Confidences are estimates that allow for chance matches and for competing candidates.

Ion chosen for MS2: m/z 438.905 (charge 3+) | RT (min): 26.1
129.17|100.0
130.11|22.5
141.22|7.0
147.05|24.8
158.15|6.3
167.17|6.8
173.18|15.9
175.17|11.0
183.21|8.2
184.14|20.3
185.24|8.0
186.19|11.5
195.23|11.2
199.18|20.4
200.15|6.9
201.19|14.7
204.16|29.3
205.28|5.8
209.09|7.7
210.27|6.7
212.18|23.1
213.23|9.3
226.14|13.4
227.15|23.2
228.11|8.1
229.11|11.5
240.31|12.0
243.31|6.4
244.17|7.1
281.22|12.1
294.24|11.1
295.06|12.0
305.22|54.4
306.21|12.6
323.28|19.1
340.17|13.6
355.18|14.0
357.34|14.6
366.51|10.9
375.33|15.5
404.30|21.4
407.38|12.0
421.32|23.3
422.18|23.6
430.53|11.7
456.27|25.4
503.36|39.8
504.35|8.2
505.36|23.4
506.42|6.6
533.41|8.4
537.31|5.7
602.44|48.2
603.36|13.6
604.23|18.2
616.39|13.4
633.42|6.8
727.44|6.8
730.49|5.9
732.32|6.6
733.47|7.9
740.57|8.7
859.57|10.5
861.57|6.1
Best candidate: NNKVPEQTVTGK
Confidence: 0.99
Other possibilities: none in contention
Calculated mass: 1313.6939 Da
Cleavages seen: 8 of 11
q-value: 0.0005
Fragment annotation:
129.17 → y1-18
147.05 → y1
186.19 → y2-18
201.19 → a2
204.16 → y2
229.11 → b2
305.22 → y3
340.17 → b3-17
404.30 → y4
430.53 → y8^2+
456.27 → b4 or b8^2+
505.36 → y5
506.42 → y5 isotope
616.39 → y6-17
633.42 → y6
859.57 → y8

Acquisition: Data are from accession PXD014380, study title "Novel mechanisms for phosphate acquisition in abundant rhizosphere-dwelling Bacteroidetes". The analysed material came from Flavobacterium sp. 316. Recorded for this sample: strain: DSM2064 (UW101); treatment: phosphate replete; dose: 1.4 mM KH2PO4; medium: Minimal A medium with glucose. Digested with trypsin. What were the spectra measured on? Orbitrap Fusion ETD. Fragment tolerance: 0.5 m/z.